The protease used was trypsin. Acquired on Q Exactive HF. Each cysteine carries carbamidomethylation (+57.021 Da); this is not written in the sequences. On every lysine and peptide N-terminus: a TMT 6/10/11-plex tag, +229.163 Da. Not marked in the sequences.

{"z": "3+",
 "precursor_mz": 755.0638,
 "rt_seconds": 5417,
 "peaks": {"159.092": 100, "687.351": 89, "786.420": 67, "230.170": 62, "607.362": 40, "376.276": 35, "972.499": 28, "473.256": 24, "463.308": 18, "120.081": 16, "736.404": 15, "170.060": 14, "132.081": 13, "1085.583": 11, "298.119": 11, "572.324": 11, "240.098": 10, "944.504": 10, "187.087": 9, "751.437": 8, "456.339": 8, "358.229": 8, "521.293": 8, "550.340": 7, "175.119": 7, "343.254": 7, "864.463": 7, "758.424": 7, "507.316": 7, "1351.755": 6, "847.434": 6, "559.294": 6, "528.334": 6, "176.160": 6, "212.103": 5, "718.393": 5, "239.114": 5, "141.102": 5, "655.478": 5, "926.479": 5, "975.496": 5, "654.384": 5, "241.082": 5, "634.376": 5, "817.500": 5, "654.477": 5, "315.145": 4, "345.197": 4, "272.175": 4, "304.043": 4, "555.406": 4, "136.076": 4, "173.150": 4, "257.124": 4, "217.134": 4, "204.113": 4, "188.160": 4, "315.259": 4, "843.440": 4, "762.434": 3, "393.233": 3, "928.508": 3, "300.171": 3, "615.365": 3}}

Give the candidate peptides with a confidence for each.
QDVDVWLWQQEGSSK - 99%

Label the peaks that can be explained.
- imm W, 159.092
- b4, 687.351
- b5, 786.420
- tag ion, 230.170
- y4, 607.362
- y1, 376.276
- b6, 972.499
- b2, 473.256
- y2, 463.308
- y5, 736.404
- b7, 1085.583
- b3, 572.324
- a6, 944.504
- b1, 358.229
- y3, 550.340
- y6, 864.463
- a5, 758.424
- y6-NH3, 847.434
- y5-H2O, 718.393
- y7-NH3, 975.496
- internal-WQ, 315.145
- internal-WL-CO, 272.175
- internal-QQ, 257.124
- internal-WL, 300.171

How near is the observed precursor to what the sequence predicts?
+0.4 ppm, based on a calculated m/z of 755.0635.